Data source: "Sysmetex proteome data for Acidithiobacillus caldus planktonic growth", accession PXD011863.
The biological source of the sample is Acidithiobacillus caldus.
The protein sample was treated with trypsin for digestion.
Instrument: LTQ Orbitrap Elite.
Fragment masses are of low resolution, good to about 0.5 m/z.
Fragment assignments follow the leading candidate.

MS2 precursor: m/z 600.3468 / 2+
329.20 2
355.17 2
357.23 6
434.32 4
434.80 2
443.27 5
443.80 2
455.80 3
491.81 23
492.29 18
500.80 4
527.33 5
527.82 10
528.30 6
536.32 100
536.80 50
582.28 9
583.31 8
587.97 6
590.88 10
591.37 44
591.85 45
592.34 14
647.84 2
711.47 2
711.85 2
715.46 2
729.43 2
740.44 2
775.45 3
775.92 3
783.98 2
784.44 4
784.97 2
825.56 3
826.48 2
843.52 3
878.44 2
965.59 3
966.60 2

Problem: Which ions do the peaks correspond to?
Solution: y6 715.46, y7 843.52, b3 357.23, b6 711.47, b8++ 491.81, y7-H2O 825.56, b8-NH3 965.59, precursor-H2O++ 591.37, b8-NH3 13C 966.60

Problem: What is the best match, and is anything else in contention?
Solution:
#1 RAEQILRDAK - 99%

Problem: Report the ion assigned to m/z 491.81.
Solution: The peak at m/z 491.81 is the ion b8++, which here means the first 8 residues (RAEQILRD), charge 2+.

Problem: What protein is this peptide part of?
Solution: ATP synthase subunit b (atpF, A0A1E7YIZ8), residues 63 to 72.

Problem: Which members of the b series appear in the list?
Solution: b3, b6 and b8.

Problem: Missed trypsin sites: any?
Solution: 2 left uncut: after R1 and R7.